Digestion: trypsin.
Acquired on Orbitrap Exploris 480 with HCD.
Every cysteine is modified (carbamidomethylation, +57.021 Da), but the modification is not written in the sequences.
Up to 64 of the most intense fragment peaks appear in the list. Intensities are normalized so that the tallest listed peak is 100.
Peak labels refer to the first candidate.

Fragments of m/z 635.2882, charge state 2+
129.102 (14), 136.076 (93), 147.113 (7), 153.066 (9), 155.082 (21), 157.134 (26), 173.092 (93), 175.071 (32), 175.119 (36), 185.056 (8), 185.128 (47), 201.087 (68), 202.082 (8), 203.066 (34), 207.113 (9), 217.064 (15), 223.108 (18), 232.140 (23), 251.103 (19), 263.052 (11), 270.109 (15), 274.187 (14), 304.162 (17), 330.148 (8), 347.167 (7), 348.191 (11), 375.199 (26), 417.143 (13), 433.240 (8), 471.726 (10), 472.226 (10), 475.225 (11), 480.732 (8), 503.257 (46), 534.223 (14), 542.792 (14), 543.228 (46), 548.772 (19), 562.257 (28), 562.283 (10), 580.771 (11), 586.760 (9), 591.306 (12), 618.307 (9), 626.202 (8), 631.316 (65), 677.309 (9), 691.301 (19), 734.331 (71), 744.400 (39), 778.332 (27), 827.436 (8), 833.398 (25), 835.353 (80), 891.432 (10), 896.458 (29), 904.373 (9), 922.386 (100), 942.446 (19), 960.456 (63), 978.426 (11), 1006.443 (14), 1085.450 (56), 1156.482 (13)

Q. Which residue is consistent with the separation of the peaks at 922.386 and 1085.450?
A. Gap of 163.064 observed, consistent with residue mass 163.063 for tyrosine (Y).

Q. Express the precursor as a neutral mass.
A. 1268.562 Da, found by subtracting 1.00728 from the m/z and multiplying the difference by 2.

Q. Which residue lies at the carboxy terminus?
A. Arginine, symbol R.

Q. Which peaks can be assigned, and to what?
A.
m/z 136.076: immonium Y
m/z 157.134: a2
m/z 175.119: y1
m/z 185.128: b2
m/z 232.140: y2
m/z 347.167: y3
m/z 348.191: b3
m/z 475.225: y5
m/z 534.223: y11-H2O++
m/z 543.228: y11++
m/z 562.257: y6
m/z 691.301: y7
m/z 778.332: y8
m/z 835.353: y9
m/z 904.373: y10-H2O
m/z 922.386: y10
m/z 1085.450: y11
m/z 1156.482: y12

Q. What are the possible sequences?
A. LAYSGSESGADGR (0.99)

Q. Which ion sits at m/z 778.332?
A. The peak at m/z 778.332 belongs to y8, i.e. the last 8 residues (SESGADGR), charge 1+.

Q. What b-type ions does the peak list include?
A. b2 and b3.